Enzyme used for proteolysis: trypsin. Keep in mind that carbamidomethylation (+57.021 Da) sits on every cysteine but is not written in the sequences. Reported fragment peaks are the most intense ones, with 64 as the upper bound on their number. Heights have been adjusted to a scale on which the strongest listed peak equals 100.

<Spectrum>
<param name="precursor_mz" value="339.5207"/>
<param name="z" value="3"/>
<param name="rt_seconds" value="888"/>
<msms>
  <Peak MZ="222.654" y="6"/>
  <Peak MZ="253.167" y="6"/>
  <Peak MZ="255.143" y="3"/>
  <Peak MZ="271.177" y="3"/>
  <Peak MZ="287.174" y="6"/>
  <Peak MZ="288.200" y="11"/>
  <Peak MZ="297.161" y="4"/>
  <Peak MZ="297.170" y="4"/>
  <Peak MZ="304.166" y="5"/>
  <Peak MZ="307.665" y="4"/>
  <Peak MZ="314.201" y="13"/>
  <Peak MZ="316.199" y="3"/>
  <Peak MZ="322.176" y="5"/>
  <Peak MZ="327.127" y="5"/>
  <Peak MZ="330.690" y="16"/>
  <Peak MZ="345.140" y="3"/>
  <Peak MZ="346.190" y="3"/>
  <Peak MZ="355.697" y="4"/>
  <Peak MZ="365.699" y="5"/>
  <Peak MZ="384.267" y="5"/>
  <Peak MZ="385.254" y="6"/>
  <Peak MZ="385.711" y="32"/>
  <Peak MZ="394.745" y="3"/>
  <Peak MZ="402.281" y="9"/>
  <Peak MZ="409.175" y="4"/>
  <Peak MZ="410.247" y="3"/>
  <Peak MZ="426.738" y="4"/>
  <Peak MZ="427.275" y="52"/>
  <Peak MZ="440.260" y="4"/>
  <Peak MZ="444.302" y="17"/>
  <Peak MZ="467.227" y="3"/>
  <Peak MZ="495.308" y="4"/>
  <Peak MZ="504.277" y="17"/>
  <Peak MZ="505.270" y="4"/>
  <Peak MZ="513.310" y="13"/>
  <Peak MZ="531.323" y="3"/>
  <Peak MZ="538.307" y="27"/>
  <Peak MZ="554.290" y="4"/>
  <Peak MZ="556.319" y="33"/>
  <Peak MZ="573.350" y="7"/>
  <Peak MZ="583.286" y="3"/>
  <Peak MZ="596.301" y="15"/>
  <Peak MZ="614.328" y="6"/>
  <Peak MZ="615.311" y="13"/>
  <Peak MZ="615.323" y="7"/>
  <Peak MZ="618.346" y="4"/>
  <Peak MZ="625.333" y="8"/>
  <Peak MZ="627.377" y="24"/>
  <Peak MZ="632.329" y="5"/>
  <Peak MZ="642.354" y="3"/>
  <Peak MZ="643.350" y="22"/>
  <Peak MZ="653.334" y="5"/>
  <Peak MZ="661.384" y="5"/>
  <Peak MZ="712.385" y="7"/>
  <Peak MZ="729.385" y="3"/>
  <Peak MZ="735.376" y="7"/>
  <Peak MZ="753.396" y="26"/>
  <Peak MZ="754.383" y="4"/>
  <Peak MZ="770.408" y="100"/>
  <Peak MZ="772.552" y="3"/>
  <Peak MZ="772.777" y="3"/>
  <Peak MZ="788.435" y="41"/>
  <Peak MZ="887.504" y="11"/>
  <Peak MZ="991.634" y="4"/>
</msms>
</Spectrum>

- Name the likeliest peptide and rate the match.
  EVQSELRR, probability 98%

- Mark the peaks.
  222.654	y3++
287.174	y4++
322.176	y5-NH3++
327.127	internal QSE-H2O
330.690	y5++
345.140	internal QSE
385.711	y6-H2O++
427.275	y3-NH3
444.302	y3
556.319	y4-NH3
573.350	y4
643.350	y5-NH3
788.435	y6
887.504	y7

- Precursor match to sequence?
  From the calculated m/z, 339.5210, an error of -0.8 ppm follows.

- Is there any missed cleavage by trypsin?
  The enzyme failed to cut after R7, giving a count of 1.

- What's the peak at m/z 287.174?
  m/z 287.174 = y4++; the last 4 residues (ELRR), charge 2+.